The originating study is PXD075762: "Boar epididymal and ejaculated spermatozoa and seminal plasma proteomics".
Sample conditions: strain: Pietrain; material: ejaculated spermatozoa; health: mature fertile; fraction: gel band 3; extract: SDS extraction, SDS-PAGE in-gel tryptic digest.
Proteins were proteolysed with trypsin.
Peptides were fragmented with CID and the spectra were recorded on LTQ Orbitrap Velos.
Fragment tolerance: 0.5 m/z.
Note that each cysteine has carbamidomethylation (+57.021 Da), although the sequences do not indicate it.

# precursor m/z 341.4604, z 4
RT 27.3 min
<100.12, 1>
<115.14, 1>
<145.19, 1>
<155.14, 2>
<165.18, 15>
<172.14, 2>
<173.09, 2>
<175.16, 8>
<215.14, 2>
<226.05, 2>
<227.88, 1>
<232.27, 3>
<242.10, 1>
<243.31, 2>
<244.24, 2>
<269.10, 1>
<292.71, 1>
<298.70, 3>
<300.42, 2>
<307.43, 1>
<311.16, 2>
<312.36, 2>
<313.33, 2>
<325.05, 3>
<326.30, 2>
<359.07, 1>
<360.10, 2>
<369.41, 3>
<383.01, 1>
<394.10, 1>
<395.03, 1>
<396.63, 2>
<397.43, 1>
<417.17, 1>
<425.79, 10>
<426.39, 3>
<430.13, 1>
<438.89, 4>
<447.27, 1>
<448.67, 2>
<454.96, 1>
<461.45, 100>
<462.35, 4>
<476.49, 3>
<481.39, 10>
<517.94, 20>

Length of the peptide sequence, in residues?
It has 12 residues.

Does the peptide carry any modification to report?
No, there is none to report.

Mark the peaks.
165.18 = y3++ | 175.16 = y1 | 232.27 = y2 | 243.31 = b2 | 461.45 = b8++ | 517.94 = b9++

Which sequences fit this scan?
LEKPRPSILPGR
ID confidence: 99%

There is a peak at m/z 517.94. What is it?
The peak at m/z 517.94 is the ion b9++, which here means the first 9 residues (LEKPRPSIL), charge 2+.

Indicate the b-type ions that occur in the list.
b2, b8 and b9.

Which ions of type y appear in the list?
y1, y2 and y3.

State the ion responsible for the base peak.
Assignment for m/z 461.45: b8++, i.e. the first 8 residues (LEKPRPSI), charge 2+.